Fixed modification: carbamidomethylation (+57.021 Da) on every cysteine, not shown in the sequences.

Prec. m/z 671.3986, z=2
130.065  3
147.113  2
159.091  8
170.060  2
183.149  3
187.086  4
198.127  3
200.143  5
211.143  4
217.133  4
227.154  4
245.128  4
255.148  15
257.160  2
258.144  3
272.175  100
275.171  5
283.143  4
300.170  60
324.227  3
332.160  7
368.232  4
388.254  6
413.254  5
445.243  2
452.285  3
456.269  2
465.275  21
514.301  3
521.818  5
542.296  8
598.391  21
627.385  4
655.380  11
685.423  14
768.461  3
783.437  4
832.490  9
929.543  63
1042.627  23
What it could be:
- WILPFSPIIQK 99%
Theoretical neutral mass: 1340.7856 Da
Intensity explained: 87%
Backbone bonds with an ion: 8 of 10
Neutral mass: 1340.783 Da
Fragment matches:
147.11 y1+ +K
275.17 y2+ +Q
388.25 y3+ +I
598.39 y5+ +PI
685.42 y6+ +S
832.49 y7+ +F
929.54 y8+ +P
465.28 y8++
1042.63 y9+ +L
521.82 y9++
300.17 b2+ +WI
413.25 b3+ +L
257.16 y2-H2O+
258.14 y2-NH3+
456.27 y8-H2O++
272.18 a2+
183.15 int LP-CO
211.14 int LP
217.13 int PF-CO
245.13 int PF
324.23 int ILP
332.16 int PFS
445.24 int LPFS
452.29 int PIIQ
542.30 int PFSPI
655.38 int PFSPII
159.09 imm. W

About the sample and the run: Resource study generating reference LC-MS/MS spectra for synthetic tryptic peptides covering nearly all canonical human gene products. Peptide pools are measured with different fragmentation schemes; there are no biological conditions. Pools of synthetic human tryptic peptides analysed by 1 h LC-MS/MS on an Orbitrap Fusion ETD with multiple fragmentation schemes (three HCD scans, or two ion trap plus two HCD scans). Recorded for this sample: run type: standard. Ion dissociation was performed by HCD. The peptides are synthetic standards.